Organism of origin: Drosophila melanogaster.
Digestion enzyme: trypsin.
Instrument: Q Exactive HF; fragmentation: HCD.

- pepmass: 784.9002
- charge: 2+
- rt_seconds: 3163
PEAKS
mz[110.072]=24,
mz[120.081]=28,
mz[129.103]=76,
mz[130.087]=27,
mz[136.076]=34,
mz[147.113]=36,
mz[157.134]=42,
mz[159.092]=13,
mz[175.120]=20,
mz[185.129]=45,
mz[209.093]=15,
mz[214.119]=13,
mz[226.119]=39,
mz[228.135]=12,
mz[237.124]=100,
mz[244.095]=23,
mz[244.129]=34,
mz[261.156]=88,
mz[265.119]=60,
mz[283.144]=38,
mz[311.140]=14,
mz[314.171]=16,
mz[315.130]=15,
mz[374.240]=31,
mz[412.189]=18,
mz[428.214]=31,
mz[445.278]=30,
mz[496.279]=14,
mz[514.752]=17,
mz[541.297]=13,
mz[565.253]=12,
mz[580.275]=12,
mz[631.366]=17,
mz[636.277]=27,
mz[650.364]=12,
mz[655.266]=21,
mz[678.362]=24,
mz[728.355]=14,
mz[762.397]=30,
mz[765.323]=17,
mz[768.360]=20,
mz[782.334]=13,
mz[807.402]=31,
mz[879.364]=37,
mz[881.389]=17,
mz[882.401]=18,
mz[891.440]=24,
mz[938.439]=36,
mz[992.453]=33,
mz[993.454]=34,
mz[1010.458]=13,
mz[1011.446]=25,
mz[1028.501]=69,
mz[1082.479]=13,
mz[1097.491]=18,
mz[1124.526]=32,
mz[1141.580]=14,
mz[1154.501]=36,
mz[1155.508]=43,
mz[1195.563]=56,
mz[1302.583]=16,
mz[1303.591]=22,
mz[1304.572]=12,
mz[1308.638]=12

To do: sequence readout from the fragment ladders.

The 2+ precursor ion, m/z 784.9002, has neutral mass 1567.786 Da.

y ions read from the C-terminal end; the starting point is water plus a proton (19.018):
y1 147.113: +128.095 = K
y2 261.156: +114.043 = N
y3 374.240: +113.084 = L/I
y4 445.278: +71.038 = A
y6 762.397: +317.119 = a mass that would fit M + W
y7 891.440: +129.043 = E
y8 1028.501: +137.061 = H
y9 1141.580: +113.079 = L/I
Last y ion to MH+: 427.21 = a stretch of undetermined residues

b fragments, read from the N-terminus, starting with one proton (1.007):
b2 185.129: +184.122 = a mass that would fit A + L/I
b3 314.171: +129.042 = E
b4 428.214: +114.043 = N
b5 541.297: +113.083 = L/I
b6 678.362: +137.065 = H
b7 807.402: +129.040 = E
b8 938.439: +131.037 = M
b9 1124.526: +186.087 = W
b10 1195.563: +71.037 = A
b11 1308.638: +113.075 = L/I
Interval from the last b ion to the full peptide (MH+ less H2O): 242.14 = a mass that would fit E + L/I, or K + N

Together the steps give (184.122 Da)ENLHEMWALNK, with each open stretch written as its mass. I and L are not distinguished.

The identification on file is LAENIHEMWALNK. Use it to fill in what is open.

184.122 Da is LA, whose residues add up to 184.121.
Peptide mass: 1567.782 Da (calculated).

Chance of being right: 99%
Explained peaks: {"110.072": "immonium H", "129.103": "y(1)-H2O", "130.087": "y(1)-NH3", "147.113": "y(1)", "157.134": "a(2)", "159.092": "immonium W", "185.129": "b(2)", "228.135": "int(NI)", "244.095": "int(EN)", "244.129": "y(2)-NH3", "261.156": "y(2)", "314.171": "b(3)", "315.130": "int(AEN)", "374.240": "y(3)", "428.214": "b(4)", "445.278": "y(4)", "514.752": "y(8)^2+", "541.297": "b(5)", "650.364": "a(6)", "678.362": "b(6)", "728.355": "y(12)^2+", "762.397": "y(6)", "807.402": "b(7)", "891.440": "y(7)", "938.439": "b(8)", "1028.501": "y(8)", "1124.526": "b(9)", "1141.580": "y(9)", "1195.563": "b(10)", "1308.638": "b(11)"}
Looks chimeric with: TYFYLNEATC[Carbamidomethyl]ER, charge 2, m/z 783.85; its peaks: y(1) 175.120, b(2) 265.119, b(3) 412.189, y(5) 636.277, y(6) 765.323, y(7) 879.364, y(8) 992.453, y(9) 1155.508, y(10) 1302.583